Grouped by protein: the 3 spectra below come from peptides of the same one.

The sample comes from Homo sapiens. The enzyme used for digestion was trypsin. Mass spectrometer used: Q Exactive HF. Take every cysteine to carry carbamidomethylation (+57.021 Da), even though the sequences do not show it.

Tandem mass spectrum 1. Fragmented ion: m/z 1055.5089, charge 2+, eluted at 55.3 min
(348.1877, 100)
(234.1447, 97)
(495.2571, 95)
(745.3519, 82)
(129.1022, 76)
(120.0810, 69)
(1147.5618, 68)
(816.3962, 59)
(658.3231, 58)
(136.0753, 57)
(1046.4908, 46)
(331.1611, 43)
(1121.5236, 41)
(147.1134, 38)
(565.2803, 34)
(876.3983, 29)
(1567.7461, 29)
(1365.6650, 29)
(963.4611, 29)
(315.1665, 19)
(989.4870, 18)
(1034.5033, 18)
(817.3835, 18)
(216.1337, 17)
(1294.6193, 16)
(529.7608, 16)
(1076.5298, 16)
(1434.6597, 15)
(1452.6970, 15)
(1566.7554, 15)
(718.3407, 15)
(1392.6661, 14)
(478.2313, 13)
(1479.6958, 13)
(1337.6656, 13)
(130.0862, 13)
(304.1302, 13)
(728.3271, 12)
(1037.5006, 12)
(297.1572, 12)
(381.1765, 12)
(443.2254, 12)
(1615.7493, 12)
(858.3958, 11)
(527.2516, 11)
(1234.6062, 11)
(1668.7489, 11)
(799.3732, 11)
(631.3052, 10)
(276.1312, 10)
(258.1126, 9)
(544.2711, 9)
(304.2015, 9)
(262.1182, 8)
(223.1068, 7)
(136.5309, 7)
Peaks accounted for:
147.11	y1 +K
234.14	y2 +S
348.19	y3 +N
495.26	y4 +F
658.32	y5 +Y
745.35	y6 +S
816.40	y7 +A
963.46	y8 +F
1034.50	y9 +A
1121.52	y10 +S
1234.61	y11 +L
1392.67	y13 +GT
1479.70	y14 +S
1566.76	y15 +S
315.17	b3 +KGE
443.23	b4 +Q
544.27	b5 +T
631.31	b6 +S
718.34	b7 +S
876.40	b9 +GT
989.49	b10 +L
1076.53	b11 +S
1147.56	b12 +A
1294.62	b13 +F
1365.67	b14 +A
1452.70	b15 +S
1615.75	b16 +Y
129.10	y1-H2O
130.09	y1-NH3
216.13	y2-H2O
331.16	y3-NH3
478.23	y4-NH3
728.33	y6-NH3
799.37	y7-NH3
297.16	b3-H2O
527.25	b5-NH3
858.40	b9-H2O
529.76	b11-H2O(2+)
565.28	b12-H2O(2+)
1434.66	b15-H2O
1337.67	a14
1046.49	parent-H2O(2+)
262.12	int. FN
120.08	Imm-F
136.08	Imm-Y
Peptide matches: {"KGEQTSSGTLSAFASYFNSK": "secure, 99%"}

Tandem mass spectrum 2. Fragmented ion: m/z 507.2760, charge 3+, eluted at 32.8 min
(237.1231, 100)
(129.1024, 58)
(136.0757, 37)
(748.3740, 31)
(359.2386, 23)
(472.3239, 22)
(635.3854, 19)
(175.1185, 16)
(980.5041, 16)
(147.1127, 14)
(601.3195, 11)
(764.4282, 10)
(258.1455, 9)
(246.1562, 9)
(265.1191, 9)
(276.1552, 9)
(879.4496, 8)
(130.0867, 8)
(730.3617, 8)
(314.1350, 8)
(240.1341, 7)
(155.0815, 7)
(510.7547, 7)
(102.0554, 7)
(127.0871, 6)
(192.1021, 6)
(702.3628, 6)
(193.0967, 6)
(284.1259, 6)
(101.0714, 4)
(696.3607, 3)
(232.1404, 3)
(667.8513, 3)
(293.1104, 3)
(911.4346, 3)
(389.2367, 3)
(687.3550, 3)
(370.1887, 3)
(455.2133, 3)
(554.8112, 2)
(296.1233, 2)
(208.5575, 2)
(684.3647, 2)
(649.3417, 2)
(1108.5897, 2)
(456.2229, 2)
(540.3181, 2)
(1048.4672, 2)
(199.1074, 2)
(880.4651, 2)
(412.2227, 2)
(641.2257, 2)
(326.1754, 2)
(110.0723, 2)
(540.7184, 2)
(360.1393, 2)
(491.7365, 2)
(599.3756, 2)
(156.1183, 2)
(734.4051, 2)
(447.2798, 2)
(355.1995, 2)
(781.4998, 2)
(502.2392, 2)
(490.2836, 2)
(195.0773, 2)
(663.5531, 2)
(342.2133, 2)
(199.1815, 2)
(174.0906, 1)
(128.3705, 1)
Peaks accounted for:
175.12	y1 +R
246.16	y2 +A
359.24	y3 +L
472.32	y4 +L
635.39	y5 +Y
764.43	y6 +E
879.45	y7 +D
980.50	y8 +T
1108.59	y9 +K
667.85	y11(2+) +PE
696.36	y12(2+) +G
412.22	b4
540.32	b5 +K
342.21	y3-NH3
687.36	y12-H2O(2+)
370.19	b7-NH3(2+)
284.13	int. GPE
355.20	int. PEK
102.06	Imm-E
136.08	Imm-Y
Peptide matches: {"KGPEKTDEYLLAR": "secure, 99%"}

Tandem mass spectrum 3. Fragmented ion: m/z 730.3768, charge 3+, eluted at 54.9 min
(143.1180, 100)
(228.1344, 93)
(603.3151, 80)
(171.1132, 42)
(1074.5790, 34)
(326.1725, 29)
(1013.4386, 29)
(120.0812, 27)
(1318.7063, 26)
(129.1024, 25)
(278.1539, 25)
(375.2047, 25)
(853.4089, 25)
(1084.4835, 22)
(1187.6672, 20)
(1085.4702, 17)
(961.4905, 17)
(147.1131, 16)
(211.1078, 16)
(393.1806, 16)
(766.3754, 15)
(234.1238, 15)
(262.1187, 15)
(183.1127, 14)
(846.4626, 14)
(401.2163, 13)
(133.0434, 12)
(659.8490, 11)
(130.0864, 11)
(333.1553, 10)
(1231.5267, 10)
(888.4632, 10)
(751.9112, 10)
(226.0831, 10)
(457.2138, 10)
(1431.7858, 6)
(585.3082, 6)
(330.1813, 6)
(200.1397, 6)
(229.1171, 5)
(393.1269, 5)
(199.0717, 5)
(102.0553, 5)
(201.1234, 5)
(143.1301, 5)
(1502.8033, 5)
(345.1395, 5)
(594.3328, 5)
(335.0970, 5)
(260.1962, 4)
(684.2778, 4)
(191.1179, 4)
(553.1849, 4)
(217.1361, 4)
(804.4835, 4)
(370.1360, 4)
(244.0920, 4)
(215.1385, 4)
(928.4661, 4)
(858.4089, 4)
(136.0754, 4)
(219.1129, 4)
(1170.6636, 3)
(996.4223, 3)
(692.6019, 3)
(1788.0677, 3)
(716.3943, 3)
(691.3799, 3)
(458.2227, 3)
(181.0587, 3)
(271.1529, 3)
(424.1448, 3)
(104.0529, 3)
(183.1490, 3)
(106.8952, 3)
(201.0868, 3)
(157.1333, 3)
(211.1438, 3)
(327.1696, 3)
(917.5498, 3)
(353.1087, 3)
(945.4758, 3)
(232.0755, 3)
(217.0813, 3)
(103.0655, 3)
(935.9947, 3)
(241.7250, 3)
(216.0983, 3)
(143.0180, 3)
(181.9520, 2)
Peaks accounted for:
147.11	y1 +K
260.20	y2 +L
846.46	y7
961.49	y8 +D
1074.58	y9 +L
1187.67	y10 +I
594.33	y10(2+)
1318.71	y11 +M
659.85	y11(2+)
1431.79	y12 +L
716.39	y12(2+)
1502.80	y13 +A
751.91	y13(2+)
888.46	y16(2+) +GSE
945.48	y17(2+) +N
171.11	b2 +AV
129.10	y1-H2O
130.09	y1-NH3
853.41	b9-H2O
143.12	a2
345.14	int. DQT
102.06	Imm-E
104.05	Imm-M
Peptide matches: {"AVENGSEALMILDDQTNKLK": "secure, 99%"}
Another precursor seems to contribute: INFACSYPLDMK (2+), giving b2 228.13, y2 278.15, y3 393.18, y5 603.32, y6 766.38, y8 1013.44, y9 1084.48

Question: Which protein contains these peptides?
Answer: Disabled homolog 2 (DAB2, P98082).

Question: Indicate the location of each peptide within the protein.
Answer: KGPEKTDEYLLAR (30-42), AVENGSEALMILDDQTNKLK (188-207), KGEQTSSGTLSAFASYFNSK (670-689).

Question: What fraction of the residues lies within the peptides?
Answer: Residues covered: 53; residues in the protein: 770; coverage: 7%.